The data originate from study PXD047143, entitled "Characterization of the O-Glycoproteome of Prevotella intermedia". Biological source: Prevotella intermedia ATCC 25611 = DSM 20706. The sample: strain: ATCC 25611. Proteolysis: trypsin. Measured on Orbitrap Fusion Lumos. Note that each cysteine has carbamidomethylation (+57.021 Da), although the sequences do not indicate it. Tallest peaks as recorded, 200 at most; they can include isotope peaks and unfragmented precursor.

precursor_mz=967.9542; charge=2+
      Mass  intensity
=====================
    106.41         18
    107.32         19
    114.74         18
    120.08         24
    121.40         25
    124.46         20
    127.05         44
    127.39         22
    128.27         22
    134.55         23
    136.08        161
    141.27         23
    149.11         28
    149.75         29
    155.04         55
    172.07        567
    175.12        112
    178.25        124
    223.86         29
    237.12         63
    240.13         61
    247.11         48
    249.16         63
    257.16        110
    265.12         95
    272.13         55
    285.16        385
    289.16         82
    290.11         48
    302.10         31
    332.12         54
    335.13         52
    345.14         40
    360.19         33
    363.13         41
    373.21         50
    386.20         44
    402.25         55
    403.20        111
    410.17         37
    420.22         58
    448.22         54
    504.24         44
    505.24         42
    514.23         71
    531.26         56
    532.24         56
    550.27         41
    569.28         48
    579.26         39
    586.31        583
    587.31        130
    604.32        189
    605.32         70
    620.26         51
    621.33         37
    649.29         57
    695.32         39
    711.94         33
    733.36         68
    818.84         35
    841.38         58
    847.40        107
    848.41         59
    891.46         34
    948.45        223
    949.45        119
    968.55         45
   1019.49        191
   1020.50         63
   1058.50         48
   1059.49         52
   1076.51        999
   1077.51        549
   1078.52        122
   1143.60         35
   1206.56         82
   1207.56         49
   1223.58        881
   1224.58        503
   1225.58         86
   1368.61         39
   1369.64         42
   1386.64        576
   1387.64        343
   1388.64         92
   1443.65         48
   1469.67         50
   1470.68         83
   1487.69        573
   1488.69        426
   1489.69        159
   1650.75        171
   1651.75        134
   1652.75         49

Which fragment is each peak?
F immonium 120.08
Y immonium 136.08
b2-17 155.04
b2 172.07
y1 175.12
int. YT-28 237.12
int. YT-18 247.11
a3 257.16
int. YT 265.12
y2-17 272.13
b3 285.16
y2 289.16
int. EW[Oxidation] 332.12
int. TNE 345.14
y3 402.25
a4 420.22
b4 448.22
b5-18 531.26
b5-17 532.24
y4-18 586.31
y4-18 iso1 587.31
y4 604.32
y4 iso1 605.32
y5 733.36
b7-18 841.38
y6 847.40
y6 iso1 848.41
y7 948.45
y7 iso1 949.45
y8 1019.49
y8 iso1 1020.50
y9-18 1058.50
y9-17 1059.49
y9 1076.51
y9 iso1 1077.51
y9 iso2 1078.52
y10-17 1206.56
y10-17 iso1 1207.56
y10 1223.58
y10 iso1 1224.58
y10 iso2 1225.58
y11 1386.64
y11 iso1 1387.64
y11 iso2 1388.64
y12-18 1469.67
y12-18 iso1 1470.68
y12 1487.69
y12 iso1 1488.69
y12 iso2 1489.69
y13 1650.75
y13 iso1 1651.75
y13 iso2 1652.75

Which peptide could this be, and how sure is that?
#1 GNLYTYFGATNEW[Oxidation]INR (confidence 90%)

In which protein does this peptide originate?
Hemin-binding protein (PIOMA14_I_1548, A0A0S3UKL2), residues 174 to 189; it is shared, with other genes numbering 7.

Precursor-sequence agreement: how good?
Calc. m/z 967.9552, error -1.0 ppm.

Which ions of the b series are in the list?
b2, b3 and b4.